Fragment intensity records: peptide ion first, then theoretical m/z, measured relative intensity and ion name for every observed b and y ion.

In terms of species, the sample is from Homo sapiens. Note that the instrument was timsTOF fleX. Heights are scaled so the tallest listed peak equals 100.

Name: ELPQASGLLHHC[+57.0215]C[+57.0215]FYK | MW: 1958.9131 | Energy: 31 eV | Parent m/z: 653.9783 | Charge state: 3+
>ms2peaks
526.22|89 [y7(2+)]
617.28|100 [y4]
639.30|21 [y9(2+)]
672.33|77 [b12(2+)]
777.31|34 [y5]
810.87|30 [y13(2+)]
907.41|42 [b15(2+)]
914.36|47 [y6]
1046.56|38 [b10]
1051.42|51 [y7]
1164.51|74 [y8]
1277.59|30 [y9]
$$$$

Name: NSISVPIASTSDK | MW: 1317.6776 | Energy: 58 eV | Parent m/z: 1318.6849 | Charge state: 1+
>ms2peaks
818.43|39 [y8]
869.47|88 [b9]
917.49|51 [y9]
970.52|76 [b10]
1004.53|100 [y10]
$$$$

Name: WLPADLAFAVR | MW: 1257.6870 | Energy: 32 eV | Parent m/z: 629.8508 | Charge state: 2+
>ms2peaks
767.41|21 [b7]
791.44|49 [y7]
862.48|65 [y8]
959.53|100 [y9]
1072.61|26 [y10]
$$$$

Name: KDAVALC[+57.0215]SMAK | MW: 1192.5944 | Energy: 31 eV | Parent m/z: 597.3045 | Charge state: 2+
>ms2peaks
879.44|64 [y8]
950.48|84 [y9]
976.46|74 [b9]
1047.50|100 [b10]
1065.51|45 [y10]
$$$$

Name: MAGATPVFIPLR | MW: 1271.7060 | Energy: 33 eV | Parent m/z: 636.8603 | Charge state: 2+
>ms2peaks
628.31|30 [b7]
942.58|60 [y8]
1013.61|15 [y9]
1070.64|100 [y10]
1141.67|12 [y11]
$$$$

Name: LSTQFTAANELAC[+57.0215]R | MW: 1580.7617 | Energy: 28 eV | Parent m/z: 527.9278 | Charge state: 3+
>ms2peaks
576.78|100 [y10(2+)]
833.39|22 [y7]
904.43|53 [y8]
1005.48|58 [y9]
1063.51|75 [b10]
$$$$

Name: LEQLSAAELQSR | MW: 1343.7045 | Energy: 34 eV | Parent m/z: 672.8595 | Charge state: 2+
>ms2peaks
632.34|89 [y5]
861.44|30 [y8]
955.51|51 [b9]
974.53|100 [y9]
1083.57|14 [b10]
1102.59|41 [y10]
$$$$

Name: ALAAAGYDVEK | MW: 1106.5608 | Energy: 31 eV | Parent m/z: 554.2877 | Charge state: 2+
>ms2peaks
733.35|42 [b8]
852.41|9 [y8]
923.45|100 [y9]
961.46|21 [b10]
1036.53|12 [y10]
$$$$

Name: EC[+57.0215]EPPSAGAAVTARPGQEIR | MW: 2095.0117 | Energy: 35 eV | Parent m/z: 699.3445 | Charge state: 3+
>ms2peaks
419.12|44 [b3]
613.23|100 [b5]
699.33|85 [b14(2+)]
700.26|90 [b6]
903.98|89 [y18(2+)]
970.39|43 [b10]
1027.56|36 [y9]
$$$$